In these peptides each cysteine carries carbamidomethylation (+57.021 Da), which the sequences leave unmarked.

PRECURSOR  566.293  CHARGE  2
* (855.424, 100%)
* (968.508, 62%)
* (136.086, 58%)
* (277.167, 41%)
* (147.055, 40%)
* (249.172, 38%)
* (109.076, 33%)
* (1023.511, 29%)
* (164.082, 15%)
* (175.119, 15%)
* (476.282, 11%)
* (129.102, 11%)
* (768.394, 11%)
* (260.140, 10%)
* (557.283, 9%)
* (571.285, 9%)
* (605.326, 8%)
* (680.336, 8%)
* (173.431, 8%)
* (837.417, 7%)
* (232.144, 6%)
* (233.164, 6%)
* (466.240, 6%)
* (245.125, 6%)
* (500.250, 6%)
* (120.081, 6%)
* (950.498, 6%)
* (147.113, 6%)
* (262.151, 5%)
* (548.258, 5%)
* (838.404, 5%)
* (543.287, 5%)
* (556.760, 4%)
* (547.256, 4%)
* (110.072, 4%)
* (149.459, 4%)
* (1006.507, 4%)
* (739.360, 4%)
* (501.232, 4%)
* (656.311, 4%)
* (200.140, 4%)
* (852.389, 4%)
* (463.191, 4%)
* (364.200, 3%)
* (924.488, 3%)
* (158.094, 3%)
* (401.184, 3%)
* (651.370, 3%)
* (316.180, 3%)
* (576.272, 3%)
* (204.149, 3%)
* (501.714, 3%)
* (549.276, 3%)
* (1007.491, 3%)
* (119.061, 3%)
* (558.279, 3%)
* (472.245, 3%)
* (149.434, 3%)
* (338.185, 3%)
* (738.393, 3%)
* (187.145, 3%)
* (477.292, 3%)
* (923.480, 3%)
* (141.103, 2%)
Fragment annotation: y7 855.424, y8 968.508, a1 136.086, b2 277.167, a2 249.172, b1 164.082, y1 175.119, y4 476.282, y6 768.394, precursor-H2O^2 557.283, y5 605.326, y7-H2O 837.417, y2-NH3 245.125, y8-H2O 950.498, y2 262.151, y7-NH3 838.404, Imm-H 110.072, b5 656.311, b3 364.200, y1-NH3 158.094
First choice: (+26)-HLSYETISR 30%; alternatively other 70%
Measured neutral mass: 1130.571 Da

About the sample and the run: organism=Fusobacterium nucleatum subsp. nucleatum ATCC 23726. Recorded for this sample: strain: ATCC 23726. The proteins were cleaved with trypsin. Spectra were recorded on Orbitrap Fusion using HCD fragmentation.